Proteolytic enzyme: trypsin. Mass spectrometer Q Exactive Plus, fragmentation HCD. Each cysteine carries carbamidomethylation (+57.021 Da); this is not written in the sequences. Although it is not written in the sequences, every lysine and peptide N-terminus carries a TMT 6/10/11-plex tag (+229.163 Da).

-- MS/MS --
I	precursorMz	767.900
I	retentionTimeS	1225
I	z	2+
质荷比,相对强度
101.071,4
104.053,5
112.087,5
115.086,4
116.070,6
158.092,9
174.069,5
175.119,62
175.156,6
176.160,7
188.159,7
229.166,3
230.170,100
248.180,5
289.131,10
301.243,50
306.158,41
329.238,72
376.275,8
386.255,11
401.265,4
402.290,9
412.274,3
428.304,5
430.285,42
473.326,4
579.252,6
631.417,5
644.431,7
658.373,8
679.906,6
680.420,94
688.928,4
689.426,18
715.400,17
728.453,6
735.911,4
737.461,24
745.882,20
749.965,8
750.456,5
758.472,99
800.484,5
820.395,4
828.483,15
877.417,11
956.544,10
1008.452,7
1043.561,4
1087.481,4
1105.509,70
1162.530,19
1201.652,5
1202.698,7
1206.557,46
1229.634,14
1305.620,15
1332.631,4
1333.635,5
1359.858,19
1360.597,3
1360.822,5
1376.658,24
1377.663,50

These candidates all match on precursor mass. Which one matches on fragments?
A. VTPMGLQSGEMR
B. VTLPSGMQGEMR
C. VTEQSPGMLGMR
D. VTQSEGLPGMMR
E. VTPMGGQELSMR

A. Matching the b and y ions to the spectrum gives 15 for A, 8 for B, 7 for C, 7 for D and 12 for E.

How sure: near certain, 99%
Peaks accounted for: 101.071 Q immonium, 104.053 M immonium, 112.087 R-NH3 immonium, 158.092 y1-NH3, 175.119 y1, 230.170 cleaved tag, 289.131 y2-NH3, 301.243 a1, 306.158 y2, 329.238 b1, 402.290 a2, 412.274 b2-H2O, 430.285 b2, 579.252 y5, 658.373 b4, 715.400 b5, 800.484 a6, 820.395 y7, 828.483 b6, 877.417 y8, 956.544 b7, 1008.452 y9, 1105.509 y10, 1206.557 y11, 1229.634 b10